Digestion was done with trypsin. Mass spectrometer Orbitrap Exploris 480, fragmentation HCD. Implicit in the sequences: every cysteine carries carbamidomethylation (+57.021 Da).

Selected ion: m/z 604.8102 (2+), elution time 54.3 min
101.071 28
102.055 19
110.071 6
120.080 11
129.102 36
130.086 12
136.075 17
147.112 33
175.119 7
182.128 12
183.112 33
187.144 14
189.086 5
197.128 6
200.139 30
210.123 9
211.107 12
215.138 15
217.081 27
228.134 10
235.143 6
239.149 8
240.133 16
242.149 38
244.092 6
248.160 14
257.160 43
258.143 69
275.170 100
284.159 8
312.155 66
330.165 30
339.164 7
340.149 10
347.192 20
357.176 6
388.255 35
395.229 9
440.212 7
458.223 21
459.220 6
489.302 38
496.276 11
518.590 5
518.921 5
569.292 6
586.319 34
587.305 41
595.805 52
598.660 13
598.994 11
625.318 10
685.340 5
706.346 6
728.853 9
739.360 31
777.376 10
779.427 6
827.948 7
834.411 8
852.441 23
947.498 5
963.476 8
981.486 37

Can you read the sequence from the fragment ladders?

In neutral form, the 2+ precursor at m/z 604.8102 has a mass of 1207.606 Da.

y series read C-terminus first; origin at water plus a proton (19.018):
y1 147.112: +128.094 = K
y2 248.160: +101.048 = T
y3 395.229: +147.069 = F
y4 496.276: +101.047 = T
y5 625.318: +129.042 = E
y6 739.360: +114.042 = N
y7 852.441: +113.081 = L/I
y8 981.486: +129.045 = E
From the final y ion to the whole peptide (MH+): 227.13 = a gap, perhaps A + R, or L/I + N, or Q + V

b ions: N-terminus first, starting mass one proton (1.007):
b2 228.134: +227.127 = a gap, perhaps A + R, or L/I + N, or Q + V
b3 357.176: +129.042 = E

Result: <227.127>ELNETFTK, incomplete where a mass is shown. I and L are not distinguished.

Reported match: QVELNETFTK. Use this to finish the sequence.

227.127: QV, 227.127 by calculation
Its calculated mass is 1207.608 Da, and the precursor gives 1207.606.

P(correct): 0.99
Ion assignments:
mz,ion
101.07,a1
102.06,immonium E
120.08,immonium F
129.10,y1-H2O
130.09,y1-NH3
147.11,y1
200.14,a2
210.12,b2-H2O
211.11,b2-NH3
228.13,b2
248.16,y2
339.16,b3-H2O
340.15,b3-NH3
357.18,b3
395.23,y3
458.22,int. LNET
496.28,y4
595.81,prec-H2O++
625.32,y5
739.36,y6
852.44,y7
963.48,y8-H2O
981.49,y8